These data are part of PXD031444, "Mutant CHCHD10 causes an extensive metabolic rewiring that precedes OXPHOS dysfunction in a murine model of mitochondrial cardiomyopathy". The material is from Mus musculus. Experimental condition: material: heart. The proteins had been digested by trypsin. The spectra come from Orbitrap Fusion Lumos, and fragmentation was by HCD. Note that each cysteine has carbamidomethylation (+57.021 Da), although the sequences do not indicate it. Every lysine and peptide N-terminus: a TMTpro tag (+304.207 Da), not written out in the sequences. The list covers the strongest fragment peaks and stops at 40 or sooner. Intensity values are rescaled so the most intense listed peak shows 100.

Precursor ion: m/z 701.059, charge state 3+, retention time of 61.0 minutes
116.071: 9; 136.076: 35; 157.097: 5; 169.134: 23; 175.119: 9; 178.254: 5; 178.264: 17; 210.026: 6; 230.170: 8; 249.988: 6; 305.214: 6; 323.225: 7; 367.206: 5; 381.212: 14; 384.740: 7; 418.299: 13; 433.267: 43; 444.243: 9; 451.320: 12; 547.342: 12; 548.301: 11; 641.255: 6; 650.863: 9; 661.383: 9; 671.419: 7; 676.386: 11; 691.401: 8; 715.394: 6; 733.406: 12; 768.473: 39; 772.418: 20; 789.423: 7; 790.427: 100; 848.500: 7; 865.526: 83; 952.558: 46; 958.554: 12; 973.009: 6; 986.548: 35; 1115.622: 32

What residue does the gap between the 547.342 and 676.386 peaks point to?
Difference 129.044, in line with glutamate (E) (residue mass 129.043).

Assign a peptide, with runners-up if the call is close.
LEEGGPVYSPPAQVVVR (0.99)

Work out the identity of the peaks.
136.076: immonium Y, 175.119: y1, 305.214: whole tag, 384.740: y7^2, 418.299: b1, 433.267: y8^2, 547.342: b2, 671.419: y6, 676.386: b3, 715.394: b4-18, 733.406: b4, 768.473: y7, 772.418: b5-18, 790.427: b5, 848.500: y8-17, 865.526: y8, 952.558: y9, 958.554: a7, 986.548: b7, 1115.622: y10

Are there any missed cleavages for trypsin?
Zero missed sites.

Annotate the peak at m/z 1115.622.
The peak at m/z 1115.622 is assigned to y10, which represents the last 10 residues (YSPPAQVVVR), charge 1+.

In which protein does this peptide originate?
Mitochondrial proton/calcium exchanger protein (Letm1, Q9Z2I0), residues 133 to 149.